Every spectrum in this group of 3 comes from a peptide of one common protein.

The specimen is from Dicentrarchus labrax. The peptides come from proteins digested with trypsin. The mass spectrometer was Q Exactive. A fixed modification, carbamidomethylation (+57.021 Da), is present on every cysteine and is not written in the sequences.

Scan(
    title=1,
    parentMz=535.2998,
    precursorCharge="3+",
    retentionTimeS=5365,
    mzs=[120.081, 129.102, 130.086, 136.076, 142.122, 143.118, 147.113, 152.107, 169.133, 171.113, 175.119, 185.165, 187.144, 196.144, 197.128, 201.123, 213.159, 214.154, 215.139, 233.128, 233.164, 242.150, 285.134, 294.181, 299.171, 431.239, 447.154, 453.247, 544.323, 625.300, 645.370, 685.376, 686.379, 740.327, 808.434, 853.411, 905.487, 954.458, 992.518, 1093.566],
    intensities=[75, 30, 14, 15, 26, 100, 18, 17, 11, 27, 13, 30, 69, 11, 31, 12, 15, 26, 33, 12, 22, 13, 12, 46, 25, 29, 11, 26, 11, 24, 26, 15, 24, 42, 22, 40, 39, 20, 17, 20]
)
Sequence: GIQIVTSPYTIHFK
Posterior probability: 99%
Ion assignments: 147.113 (y(1)), 294.181 (y(2)), 431.239 (y(3)), 544.323 (y(4)), 645.370 (y(5)), 808.434 (y(6)), 905.487 (y(7)), 453.247 (y(7)^2+), 992.518 (y(8)), 1093.566 (y(9)), 171.113 (b(2)), 299.171 (b(3)), 129.102 (y(1)-H2O), 130.086 (y(1)-NH3), 143.118 (a(2)), 185.165 (internal-IV-CO), 187.144 (internal-TI-CO), 197.128 (internal-TI-H2O), 201.123 (internal-VT), 213.159 (internal-IV), 214.154 (internal-IQ-CO), 215.139 (internal-TI), 242.150 (internal-IQ), 285.134 (internal-HF), 120.081 (immonium F), 136.076 (immonium Y)

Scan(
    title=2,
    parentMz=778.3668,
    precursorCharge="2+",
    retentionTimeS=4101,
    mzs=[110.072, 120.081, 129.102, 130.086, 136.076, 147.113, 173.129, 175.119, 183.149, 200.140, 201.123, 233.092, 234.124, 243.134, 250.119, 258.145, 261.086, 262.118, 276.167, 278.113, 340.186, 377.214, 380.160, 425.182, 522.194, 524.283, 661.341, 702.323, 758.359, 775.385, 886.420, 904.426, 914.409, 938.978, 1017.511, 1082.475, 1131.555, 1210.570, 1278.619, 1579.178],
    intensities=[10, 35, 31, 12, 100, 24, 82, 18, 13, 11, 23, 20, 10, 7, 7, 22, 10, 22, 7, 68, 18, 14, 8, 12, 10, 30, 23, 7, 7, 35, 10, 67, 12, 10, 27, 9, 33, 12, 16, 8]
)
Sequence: YNFNIENHFTTR
Posterior probability: 99%
Ion assignments: 175.119 (y(1)), 276.167 (y(2)), 377.214 (y(3)), 524.283 (y(4)), 661.341 (y(5)), 775.385 (y(6)), 904.426 (y(7)), 1017.511 (y(8)), 1131.555 (y(9)), 1278.619 (y(10)), 278.113 (b(2)), 425.182 (b(3)), 758.359 (y(6)-NH3), 886.420 (y(7)-H2O), 261.086 (b(2)-NH3), 522.194 (b(4)-NH3), 250.119 (a(2)), 234.124 (internal-NF-CO), 243.134 (internal-IE), 262.118 (internal-NF), 110.072 (immonium H), 120.081 (immonium F), 136.076 (immonium Y)

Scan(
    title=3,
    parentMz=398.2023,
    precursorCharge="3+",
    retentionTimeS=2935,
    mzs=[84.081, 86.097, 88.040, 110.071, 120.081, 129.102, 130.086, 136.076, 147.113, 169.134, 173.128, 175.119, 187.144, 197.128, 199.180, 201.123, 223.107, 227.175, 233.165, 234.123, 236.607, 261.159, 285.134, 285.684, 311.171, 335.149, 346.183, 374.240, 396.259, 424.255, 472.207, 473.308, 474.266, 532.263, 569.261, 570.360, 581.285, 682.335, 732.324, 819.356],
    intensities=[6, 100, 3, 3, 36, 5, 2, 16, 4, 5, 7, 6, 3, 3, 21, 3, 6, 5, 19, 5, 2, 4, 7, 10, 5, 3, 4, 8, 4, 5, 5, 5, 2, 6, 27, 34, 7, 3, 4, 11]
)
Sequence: IFLSYPHCR
Posterior probability: 99%
Ion assignments: 175.119 (y(1)), 335.149 (y(2)), 472.207 (y(3)), 236.607 (y(3)^2+), 569.261 (y(4)), 285.134 (y(4)^2+), 732.324 (y(5)), 819.356 (y(6)), 261.159 (b(2)), 374.240 (b(3)), 233.165 (a(2)), 173.128 (internal-LS-CO), 201.123 (internal-LS), 86.097 (immonium L/I), 110.071 (immonium H), 120.081 (immonium F), 136.076 (immonium Y)

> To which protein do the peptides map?
Complement component c3-1 (C3, F8R8R0).